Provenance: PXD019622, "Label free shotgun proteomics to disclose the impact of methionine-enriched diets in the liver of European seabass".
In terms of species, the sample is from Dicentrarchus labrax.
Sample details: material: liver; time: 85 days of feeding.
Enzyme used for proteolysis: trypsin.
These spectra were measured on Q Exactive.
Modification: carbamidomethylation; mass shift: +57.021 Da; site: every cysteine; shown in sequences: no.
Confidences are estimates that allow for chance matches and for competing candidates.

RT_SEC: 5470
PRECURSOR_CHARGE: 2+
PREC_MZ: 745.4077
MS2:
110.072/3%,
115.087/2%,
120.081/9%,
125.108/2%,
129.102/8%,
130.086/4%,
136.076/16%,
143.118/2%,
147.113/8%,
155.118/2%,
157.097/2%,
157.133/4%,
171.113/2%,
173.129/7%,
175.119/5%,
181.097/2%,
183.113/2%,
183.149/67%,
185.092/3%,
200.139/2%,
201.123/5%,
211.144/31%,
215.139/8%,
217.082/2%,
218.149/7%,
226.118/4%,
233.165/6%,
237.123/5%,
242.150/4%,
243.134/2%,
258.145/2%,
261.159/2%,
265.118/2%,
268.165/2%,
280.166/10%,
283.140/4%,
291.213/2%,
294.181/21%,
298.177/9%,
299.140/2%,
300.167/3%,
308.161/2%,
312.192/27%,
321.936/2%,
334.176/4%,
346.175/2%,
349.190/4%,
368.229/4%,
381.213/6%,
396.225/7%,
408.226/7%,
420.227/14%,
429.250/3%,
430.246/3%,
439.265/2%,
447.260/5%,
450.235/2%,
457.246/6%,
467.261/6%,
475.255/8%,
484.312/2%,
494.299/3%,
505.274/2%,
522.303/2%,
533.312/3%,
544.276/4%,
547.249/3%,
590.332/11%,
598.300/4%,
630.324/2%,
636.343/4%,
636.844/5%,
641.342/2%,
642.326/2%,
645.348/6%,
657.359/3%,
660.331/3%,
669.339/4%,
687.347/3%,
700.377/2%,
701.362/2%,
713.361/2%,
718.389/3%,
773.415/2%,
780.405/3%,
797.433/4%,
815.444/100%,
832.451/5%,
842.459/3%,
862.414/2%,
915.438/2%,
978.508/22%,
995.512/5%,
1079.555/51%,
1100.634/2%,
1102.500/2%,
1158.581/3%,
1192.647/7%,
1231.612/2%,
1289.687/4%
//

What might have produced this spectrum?
- LSPITYPQGLAMAK | firm, 99%

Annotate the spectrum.
815.444: y8, 183.149: internal PI-CO, 1079.555: y10, 211.144: internal PI, 312.192: internal PIT, 978.508: y9, 294.181: internal PIT-H2O, 136.076: imm(Y), 420.227: y4, 590.332: y6, 280.166: b3-H2O, 298.177: b3, 129.102: y1-H2O, 215.139: internal IT, 475.255: internal PITY, 147.113: y1, 1192.647: y11, 408.226: y8^2, 396.225: internal PQGL, 218.149: y2, 173.129: a2, 645.348: y12^2, 467.261: internal PQGLA, 237.123: internal TY-CO, 201.123: b2, 636.844: y12-H2O^2 M+1, 226.118: internal PQ, 130.086: y1-NH3, 283.140: internal PQG, 598.300: internal PQGLAM, 1289.687: y12, 349.190: y3, 242.150: internal GLA, 636.343: y12-H2O^2, 185.092: internal SP, 718.389: y7, 657.359: b6-H2O, 494.299: b5-H2O, 533.312: y5, 143.118: internal GL-CO, 200.139: y2-H2O, 701.362: y7-NH3, 171.113: internal GL, 183.113: b2-H2O, 265.118: internal TY, 157.097: internal SP-CO